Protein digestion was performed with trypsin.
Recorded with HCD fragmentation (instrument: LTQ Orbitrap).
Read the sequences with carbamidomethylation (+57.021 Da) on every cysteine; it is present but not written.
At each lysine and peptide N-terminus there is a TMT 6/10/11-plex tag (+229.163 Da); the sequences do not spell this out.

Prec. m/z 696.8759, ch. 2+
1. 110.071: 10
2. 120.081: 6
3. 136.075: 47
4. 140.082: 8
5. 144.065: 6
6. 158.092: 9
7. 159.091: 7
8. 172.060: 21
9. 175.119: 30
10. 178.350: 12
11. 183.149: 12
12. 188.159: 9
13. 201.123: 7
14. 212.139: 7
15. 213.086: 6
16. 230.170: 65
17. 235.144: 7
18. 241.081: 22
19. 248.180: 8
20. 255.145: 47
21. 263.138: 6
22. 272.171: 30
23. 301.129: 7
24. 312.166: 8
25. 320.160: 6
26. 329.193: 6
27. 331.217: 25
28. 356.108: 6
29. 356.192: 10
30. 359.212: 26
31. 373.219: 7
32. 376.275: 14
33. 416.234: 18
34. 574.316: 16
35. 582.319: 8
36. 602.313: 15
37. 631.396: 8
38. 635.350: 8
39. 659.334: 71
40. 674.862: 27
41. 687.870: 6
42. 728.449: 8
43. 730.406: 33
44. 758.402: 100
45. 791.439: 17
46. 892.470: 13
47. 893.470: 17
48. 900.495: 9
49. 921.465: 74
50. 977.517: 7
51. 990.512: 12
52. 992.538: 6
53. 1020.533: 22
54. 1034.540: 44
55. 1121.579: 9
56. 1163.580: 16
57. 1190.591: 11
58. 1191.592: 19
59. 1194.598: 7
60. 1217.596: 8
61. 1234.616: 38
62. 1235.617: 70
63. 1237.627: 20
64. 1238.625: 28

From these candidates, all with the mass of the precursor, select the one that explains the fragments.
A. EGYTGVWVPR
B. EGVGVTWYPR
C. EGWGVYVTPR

C - EGWGVYVTPR. Tally of matched b and y ions: 7 for A, 7 for B and 15 for C.

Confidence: firm, 99%
Peak identities:
y1 175.119
y2 272.171
y3 373.219
y5 635.350
y7 791.439
y8 977.517
y9 1034.540
b1 359.212
b2 416.234
b3 602.313
b4 659.334
b5 758.402
b6 921.465
b7 1020.533
b8 1121.579
y1-17 158.092
y2-17 255.145
y3-17 356.192
a1 331.217
a3 574.316
a5 730.406
a6 893.470
a7 992.538
prec-18(2+) 687.870
internal-VT 201.123
internal-VY-28 235.144
internal-VY 263.138
internal-GWG 301.129
internal-GVY 320.160
Y immonium 136.075
W immonium 159.091
cleaved tag 230.170